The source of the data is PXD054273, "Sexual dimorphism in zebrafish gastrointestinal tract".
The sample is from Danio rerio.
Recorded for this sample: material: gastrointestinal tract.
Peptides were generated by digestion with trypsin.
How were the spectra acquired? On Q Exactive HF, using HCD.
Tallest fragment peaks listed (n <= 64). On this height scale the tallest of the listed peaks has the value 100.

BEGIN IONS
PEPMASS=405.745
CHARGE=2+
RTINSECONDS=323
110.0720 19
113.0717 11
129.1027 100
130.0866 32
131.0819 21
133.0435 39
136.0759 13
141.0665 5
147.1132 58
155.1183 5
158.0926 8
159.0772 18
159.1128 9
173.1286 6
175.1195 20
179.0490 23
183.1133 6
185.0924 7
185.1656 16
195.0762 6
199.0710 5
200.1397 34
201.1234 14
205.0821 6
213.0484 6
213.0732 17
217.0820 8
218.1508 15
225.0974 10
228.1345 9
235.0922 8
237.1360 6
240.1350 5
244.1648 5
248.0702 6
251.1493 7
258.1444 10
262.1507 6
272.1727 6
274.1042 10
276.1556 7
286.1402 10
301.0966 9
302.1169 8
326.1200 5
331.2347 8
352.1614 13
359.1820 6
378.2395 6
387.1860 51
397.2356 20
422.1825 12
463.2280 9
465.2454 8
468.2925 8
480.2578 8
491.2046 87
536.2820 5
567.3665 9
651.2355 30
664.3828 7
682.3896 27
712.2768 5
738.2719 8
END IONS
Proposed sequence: KDVHLAK
Est. probability: 0.99
Competing matches: none close
Mods: none
Elemental formula: C36H63N11O10
Theoretical neutral mass: 809.4759 Da
Explained intensity: 40%
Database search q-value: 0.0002
From protein: Ribosomal protein S10 (rps10, Q7T1J9)
Residues: 25-31
Precursor neutral mass: 809.475 Da
Stretches of unproven order: none
Annotation: imm(H) 110.0720, y1-H2O 129.1027, y1-NH3 130.0866, y1 147.1132, y2-H2O 200.1397, y2-NH3 201.1234, y2 218.1508, y3 331.2347, int(DVH) 352.1614, precursor-NH3(2+) 397.2356, b4-NH3 463.2280, int(DVHL) 465.2454, y4 468.2925, b4 480.2578, y5 567.3665, b6 664.3828, y6 682.3896